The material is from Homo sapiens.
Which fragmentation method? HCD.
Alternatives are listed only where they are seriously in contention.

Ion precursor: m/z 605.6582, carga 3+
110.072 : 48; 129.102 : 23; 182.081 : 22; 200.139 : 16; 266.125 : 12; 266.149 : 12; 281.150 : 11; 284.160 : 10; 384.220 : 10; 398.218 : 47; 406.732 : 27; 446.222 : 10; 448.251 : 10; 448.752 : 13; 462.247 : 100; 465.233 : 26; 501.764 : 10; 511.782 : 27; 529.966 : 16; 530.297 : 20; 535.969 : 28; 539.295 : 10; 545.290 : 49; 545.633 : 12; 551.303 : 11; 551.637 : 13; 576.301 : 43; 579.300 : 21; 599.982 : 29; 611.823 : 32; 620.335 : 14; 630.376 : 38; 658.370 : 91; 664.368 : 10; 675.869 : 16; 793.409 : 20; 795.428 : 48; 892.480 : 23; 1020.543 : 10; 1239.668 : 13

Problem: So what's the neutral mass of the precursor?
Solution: With 1.00728 as the proton mass, (m/z − 1.00728) × 3 = 1813.953 Da.

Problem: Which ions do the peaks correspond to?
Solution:
  182.081 y1 +Y
  281.150 y2 +V
  465.233 y4 +PS
  664.368 y6 +AK
  793.409 y7 +E
  892.480 y8 +V
  1020.543 y9 +Q
  579.300 y10++ +H
  446.222 b4
  545.290 b5 +V
  658.370 b6 +I
  795.428 b7 +H
  398.218 b7++
  462.247 b8++ +Q
  511.782 b9++ +V
  576.301 b10++ +E
  611.823 b11++ +A
  675.869 b12++ +K
  501.764 y9-H2O++
  630.376 a6
  599.982 prec-NH3+++
  200.139 AK internal
  266.125 HQ internal
  266.149 PSV-H2O internal
  284.160 PSV internal
  110.072 imm(H)

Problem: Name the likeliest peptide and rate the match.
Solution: RTGMVIHQVEAKPSVY (confidence 99%)

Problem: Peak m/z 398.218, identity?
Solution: The ion b7++ gives the peak at m/z 398.218; it corresponds to the first 7 residues (RTGMVIH), charge 2+.